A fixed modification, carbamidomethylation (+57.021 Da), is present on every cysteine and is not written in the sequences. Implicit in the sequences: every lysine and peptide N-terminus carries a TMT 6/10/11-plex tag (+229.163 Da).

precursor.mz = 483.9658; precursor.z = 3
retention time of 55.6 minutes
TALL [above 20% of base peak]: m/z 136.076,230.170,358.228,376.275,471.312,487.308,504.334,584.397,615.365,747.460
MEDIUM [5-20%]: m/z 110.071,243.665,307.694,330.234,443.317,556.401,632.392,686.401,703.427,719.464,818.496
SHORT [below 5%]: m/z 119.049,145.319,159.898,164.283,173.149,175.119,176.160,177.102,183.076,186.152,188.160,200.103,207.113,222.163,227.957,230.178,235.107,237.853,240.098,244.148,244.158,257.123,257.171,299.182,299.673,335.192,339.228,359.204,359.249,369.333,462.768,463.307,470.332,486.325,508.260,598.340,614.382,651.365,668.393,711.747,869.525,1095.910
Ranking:
1. QLLYAQQK	very strong, 99%
PTMs: only the fixed ones; Formula: C61[13C]8H114N14[15N]2O17; Error: -0.1 ppm; Bonds covered: 7 of 7; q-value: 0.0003; Organism: Drosophila melanogaster; Residues the ladder does not order: none
Explained peaks:
- Imm-Y, 136.08
- int AQ, 200.10
- int YA-CO, 207.11
- intact tag, 230.17
- int YA, 235.11
- y2-NH3++, 244.16
- int QQ, 257.12
- a1, 330.23
- b1, 358.23
- y1-NH3, 359.25
- y1, 376.28
- a2, 443.32
- b2, 471.31
- y2-H2O, 486.33
- y2-NH3, 487.31
- y2, 504.33
- a3, 556.40
- b3, 584.40
- y3-H2O, 614.38
- y3-NH3, 615.37
- y3, 632.39
- y4-NH3, 686.40
- y4, 703.43
- a4, 719.46
- b4, 747.46
- b5, 818.50

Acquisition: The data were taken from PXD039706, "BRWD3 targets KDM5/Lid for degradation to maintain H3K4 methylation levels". Species sampled: Drosophila melanogaster. Sample conditions: material: embryos; time: 18-24 h after egg laying; extract: anti-HA immunoprecipitation; mixed conditions: BRWD3-HA IP and Oregon-R control IP, 3 replicates each. Cleavage enzyme: trypsin. Instrument used: Orbitrap Fusion. Fragmentation used: HCD.